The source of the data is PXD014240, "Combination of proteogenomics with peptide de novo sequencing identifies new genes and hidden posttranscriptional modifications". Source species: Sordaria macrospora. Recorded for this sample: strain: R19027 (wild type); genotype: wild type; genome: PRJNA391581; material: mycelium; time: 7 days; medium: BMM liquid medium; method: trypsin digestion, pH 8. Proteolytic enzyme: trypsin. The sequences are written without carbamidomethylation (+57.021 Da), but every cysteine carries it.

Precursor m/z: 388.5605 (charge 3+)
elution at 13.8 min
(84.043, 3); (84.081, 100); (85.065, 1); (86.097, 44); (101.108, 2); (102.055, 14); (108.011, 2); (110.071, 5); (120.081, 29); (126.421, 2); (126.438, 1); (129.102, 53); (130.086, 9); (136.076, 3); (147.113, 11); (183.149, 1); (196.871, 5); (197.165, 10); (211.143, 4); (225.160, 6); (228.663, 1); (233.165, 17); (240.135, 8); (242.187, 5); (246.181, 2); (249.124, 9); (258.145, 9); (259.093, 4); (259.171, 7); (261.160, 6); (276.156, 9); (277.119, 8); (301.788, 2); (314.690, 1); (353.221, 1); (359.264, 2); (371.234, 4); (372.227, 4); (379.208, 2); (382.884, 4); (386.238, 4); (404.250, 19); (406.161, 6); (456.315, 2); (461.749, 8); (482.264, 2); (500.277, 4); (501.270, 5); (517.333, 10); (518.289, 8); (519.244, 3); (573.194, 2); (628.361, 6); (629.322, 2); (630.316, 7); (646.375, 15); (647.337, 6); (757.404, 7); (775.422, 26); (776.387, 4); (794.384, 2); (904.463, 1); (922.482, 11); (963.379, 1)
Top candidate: KLFEEIKEK
ID confidence: very strong, 99%
Other possibilities: none in contention
Calculated monoisotopic mass: 1162.6598 Da
Precursor mass error: -0.1 ppm
Intensity explained: 88%
Backbone bonds with an ion: 7 of 8
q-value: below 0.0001
Protein match: Adenosine 5'-monophosphoramidase HNT1 (SMACR_05912, A0A8S9A0D2)
Position in protein: 140-148
Organism: Sordaria macrospora
Precursor neutral mass: 1162.660 Da
Peak annotations: 84.081 = imm K-NH3 | 86.097 = imm L/I | 101.108 = a1 | 102.055 = imm E | 120.081 = imm F | 129.102 = y1-H2O | 130.086 = y1-NH3 | 147.113 = y1 | 225.160 = b2-NH3 | 233.165 = int(LF-CO) | 242.187 = b2 | 249.124 = int(FE-CO) | 258.145 = y2-H2O | 259.093 = int(EE) | 259.171 = y4²⁺ | 261.160 = int(LF) | 276.156 = y2 | 277.119 = int(FE) | 314.690 = y5-H2O²⁺ | 372.227 = b3-NH3 | 379.208 = y6-H2O²⁺ | 382.884 = precursor-NH3³⁺ | 386.238 = y3-H2O | 404.250 = y3 | 406.161 = int(FEE) | 461.749 = y7²⁺ | 500.277 = b4-H2O | 501.270 = b4-NH3 | 517.333 = y4 | 518.289 = b4 | 519.244 = int(LFEE) | 628.361 = y5-H2O | 629.322 = b5-H2O | 630.316 = b5-NH3 | 646.375 = y5 | 647.337 = b5 | 757.404 = y6-H2O | 775.422 = y6 | 904.463 = y7-H2O | 922.482 = y7